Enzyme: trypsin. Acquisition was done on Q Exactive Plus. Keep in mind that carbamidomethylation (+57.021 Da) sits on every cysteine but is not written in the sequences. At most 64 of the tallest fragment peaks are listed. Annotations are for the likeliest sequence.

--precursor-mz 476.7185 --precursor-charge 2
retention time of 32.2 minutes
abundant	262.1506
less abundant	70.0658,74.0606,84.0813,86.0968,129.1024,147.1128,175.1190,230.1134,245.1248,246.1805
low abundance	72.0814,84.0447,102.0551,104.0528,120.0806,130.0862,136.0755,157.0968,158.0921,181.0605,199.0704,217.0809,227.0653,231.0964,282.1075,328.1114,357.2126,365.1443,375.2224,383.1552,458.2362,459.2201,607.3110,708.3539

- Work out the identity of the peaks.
  147.1128 = y1, 246.1805 = y2, 375.2224 = y3, 607.3110 = y5, 708.3539 = y6, 129.1024 = y1-18, 130.0862 = y1-17, 357.2126 = y3-18, 227.0653 = b2-18, 328.1114 = b3-18, 102.0551 = a1, 217.0809 = a2, 72.0814 = immonium V, 74.0606 = immonium T, 84.0447 = immonium E-18, 84.0813 = immonium K-17, 104.0528 = immonium M

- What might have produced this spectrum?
  EDTMTEVK 99%